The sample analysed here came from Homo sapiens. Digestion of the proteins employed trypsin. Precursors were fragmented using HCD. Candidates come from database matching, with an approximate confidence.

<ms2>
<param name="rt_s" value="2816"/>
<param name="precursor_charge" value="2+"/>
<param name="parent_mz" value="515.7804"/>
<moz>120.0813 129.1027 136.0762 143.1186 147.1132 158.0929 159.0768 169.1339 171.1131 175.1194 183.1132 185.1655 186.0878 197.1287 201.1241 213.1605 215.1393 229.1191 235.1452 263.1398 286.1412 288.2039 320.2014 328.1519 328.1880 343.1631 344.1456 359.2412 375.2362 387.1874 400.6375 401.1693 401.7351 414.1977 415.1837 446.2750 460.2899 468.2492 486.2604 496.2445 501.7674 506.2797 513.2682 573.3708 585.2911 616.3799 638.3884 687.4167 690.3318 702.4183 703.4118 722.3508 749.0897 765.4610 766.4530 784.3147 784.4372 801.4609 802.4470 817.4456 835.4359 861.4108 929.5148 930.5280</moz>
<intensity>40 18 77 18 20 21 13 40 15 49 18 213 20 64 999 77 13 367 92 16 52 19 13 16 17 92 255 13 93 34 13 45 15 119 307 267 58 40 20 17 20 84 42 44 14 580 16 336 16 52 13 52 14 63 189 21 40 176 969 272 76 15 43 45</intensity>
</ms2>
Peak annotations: 175.1194: y1 +R | 288.2039: y2 +L | 375.2362: y3 +S | 446.2750: y4 +A | 616.3799: y6 +VA | 687.4167: y7 +A | 802.4470: y8 +N(+0.98) | 229.1191: b2 +DI | 344.1456: b3 +N(+0.98) | 415.1837: b4 +A | 585.2911: b6 +VA | 158.0929: y1-NH3 | 784.4372: y8-H2O | 496.2445: b5-H2O | 201.1241: a2 | 387.1874: a4 | 143.1186: int(AV-CO) | 159.0768: int(AS) | 171.1131: int(AV) | 286.1412: int(N(+0.98)AV)
Suggested sequence: DIN(+0.98)AVAASLR [secure, 99%]
PTMs: deamidation on N3; Monoisotopic mass: 1029.5455 Da; Share of listed intensity explained: 65%; Bonds covered: 7 of 9; From protein: eIF5-mimic protein 2 (BZW1, Q7L1Q6); Protein's organism: Homo sapiens